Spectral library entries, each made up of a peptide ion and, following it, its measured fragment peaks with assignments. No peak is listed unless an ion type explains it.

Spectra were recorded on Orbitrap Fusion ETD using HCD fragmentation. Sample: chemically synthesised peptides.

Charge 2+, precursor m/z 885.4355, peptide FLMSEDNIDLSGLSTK
104.053 105 immonium M
120.081 418 immonium F
129.102 38 y1-18
130.086 21 y1-17
147.112 64 y1
191.084 36 int MS-28
201.067 24 int MS-18
217.082 34 int SE
219.079 123 int MS
233.164 991 a2
248.161 88 y2
261.159 999 b2
330.112 80 int MSE-18
332.110 30 int SED
335.192 260 y3
348.124 27 int MSE
392.199 76 b3
446.150 28 int SEDN
448.275 38 y4
463.148 41 int MSED
479.229 24 b4
505.296 255 y5
592.331 448 y6
705.412 319 y7
820.440 659 y8
1047.569 272 y10
1162.594 387 y11
1273.635 65 y12-18
1291.635 233 y12
1360.666 82 y13-18
1378.667 588 y13
1509.708 324 y14
Reliability: confident, 99%

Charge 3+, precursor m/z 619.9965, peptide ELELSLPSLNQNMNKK
102.055 71 a1
129.102 35 y1-18
147.113 51 y1
173.129 79 int LS-28
185.092 20 int PS
201.123 65 int LS
215.139 286 a2
225.123 137 b2-18
243.134 99 b2
312.155 72 int ELS-18
330.167 42 int ELS
354.165 120 b3-18
372.178 34 b3
389.250 23 y3
495.264 24 y8^2+
538.777 49 y9^2+
554.280 29 b5-18
578.301 39 y10-18^2+
578.792 114 y10-17^2+
587.305 999 y10^2+
634.331 34 y5
643.848 166 y11^2+
687.362 215 y12^2+
743.903 140 y13^2+
762.391 20 y6
799.416 47 y14-18^2+
808.423 96 y14^2+
876.432 70 y7
989.514 42 y8
1076.552 60 y9
1156.583 28 y10-17
1173.604 238 y10
Reliability: confident, 99%